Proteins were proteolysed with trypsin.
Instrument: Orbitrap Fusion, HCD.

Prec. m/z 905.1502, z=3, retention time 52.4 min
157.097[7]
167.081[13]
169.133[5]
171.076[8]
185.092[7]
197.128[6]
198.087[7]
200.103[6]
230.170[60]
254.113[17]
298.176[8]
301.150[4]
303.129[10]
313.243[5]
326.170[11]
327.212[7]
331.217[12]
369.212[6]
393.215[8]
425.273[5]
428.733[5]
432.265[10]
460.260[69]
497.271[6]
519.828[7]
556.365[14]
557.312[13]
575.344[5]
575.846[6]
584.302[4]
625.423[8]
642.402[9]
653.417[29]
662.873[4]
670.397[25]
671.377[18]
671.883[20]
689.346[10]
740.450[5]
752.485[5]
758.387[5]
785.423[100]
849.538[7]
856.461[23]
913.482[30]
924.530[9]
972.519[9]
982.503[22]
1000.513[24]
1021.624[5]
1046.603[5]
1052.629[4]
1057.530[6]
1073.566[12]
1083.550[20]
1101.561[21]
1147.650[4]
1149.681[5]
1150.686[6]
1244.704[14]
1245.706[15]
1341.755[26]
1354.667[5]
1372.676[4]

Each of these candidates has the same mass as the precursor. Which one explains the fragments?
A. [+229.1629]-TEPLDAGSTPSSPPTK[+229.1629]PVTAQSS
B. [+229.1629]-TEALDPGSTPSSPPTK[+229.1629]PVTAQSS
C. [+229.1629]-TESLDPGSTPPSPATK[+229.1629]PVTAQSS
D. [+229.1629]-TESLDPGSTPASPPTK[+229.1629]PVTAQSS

Choose A, [+229.1629]-TEPLDAGSTPSSPPTK[+229.1629]PVTAQSS.

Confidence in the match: 0.99
Assignments:
785.42: b5
460.26: b2
230.17: tag ion
913.48: b7
653.42: internal PPTK[+229.1629]
1341.76: y11
670.40: b4
1000.51: b8
856.46: b6
982.50: b8-H2O
1101.56: b9
1083.55: b9-H2O
671.88: y11²⁺ M+1
671.38: y11²⁺
1245.71: y10 M+1
1244.70: y10
556.37: internal PTK[+229.1629]
167.08: internal PS-H2O
557.31: b3
331.22: b1
1073.57: a9
326.17: internal PLD
432.27: a2
303.13: y3-H2O
689.35: y7
642.40: a4
972.52: a8
298.18: internal PVT
185.09: internal PS
157.10: internal PS-CO
849.54: internal PPTK[+229.1629]PV
497.27: internal PVTAQ
197.13: internal PV
200.10: internal AQ
369.21: internal PVTA
752.49: internal PTK[+229.1629]PV
1354.67: b12-H2O
1046.60: y8
169.13: internal PV-CO
1147.65: y9
1372.68: b12
662.87: y11-NH3²⁺
584.30: internal PVTAQS
301.15: internal TAQ